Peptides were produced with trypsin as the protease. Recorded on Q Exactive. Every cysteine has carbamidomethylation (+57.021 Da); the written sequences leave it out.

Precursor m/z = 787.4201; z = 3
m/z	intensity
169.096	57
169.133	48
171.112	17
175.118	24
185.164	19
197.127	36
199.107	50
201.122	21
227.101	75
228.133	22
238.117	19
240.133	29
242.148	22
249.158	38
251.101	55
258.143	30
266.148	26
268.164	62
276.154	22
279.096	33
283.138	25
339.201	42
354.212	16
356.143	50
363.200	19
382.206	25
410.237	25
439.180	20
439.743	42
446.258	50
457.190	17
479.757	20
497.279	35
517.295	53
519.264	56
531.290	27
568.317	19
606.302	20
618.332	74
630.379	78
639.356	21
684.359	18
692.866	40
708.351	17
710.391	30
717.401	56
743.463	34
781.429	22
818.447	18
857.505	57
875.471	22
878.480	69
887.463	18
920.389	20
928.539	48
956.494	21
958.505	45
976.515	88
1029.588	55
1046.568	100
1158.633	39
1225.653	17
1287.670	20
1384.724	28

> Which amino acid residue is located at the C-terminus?
K, that is, lysine.

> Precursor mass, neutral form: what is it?
It comes to 2359.238 Da, via (m/z − 1.00728) × 3.

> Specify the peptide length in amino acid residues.
A total of 23 residues.

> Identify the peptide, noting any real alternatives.
PANVHVVTGTPEETANILAGLEK (confident)

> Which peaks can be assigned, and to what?
y2 +EK: 276.154
y4 +GL: 446.258
y5 +A: 517.295
y6 +L: 630.379
y7 +I: 743.463
y8 +N: 857.505
y9 +A: 928.539
y10 +T: 1029.588
y11 +E: 1158.633
y12 +E: 1287.670
y13 +P: 1384.724
y13++: 692.866
b2 +PA: 169.096
b3 +N: 283.138
b4 +V: 382.206
b5 +H: 519.264
b6 +V: 618.332
b7 +V: 717.401
b8 +T: 818.447
b9 +G: 875.471
b10 +T: 976.515
y2-H2O: 258.143
y13-NH3++: 684.359
b10-H2O: 958.505
b10-H2O++: 479.757
a4: 354.212
internal-GL: 171.112
internal-TP: 199.107
internal-VT: 201.122
internal-PE: 227.101
internal-NI: 228.133
internal-LAG: 242.148
internal-PEE: 356.143
internal-TPEE: 457.190

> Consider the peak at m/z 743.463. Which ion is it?
m/z 743.463 corresponds to y7, i.e. the last 7 residues (ILAGLEK), charge 1+.

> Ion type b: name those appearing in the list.
b2, b3, b4, b5, b6, b7, b8, b9 and b10.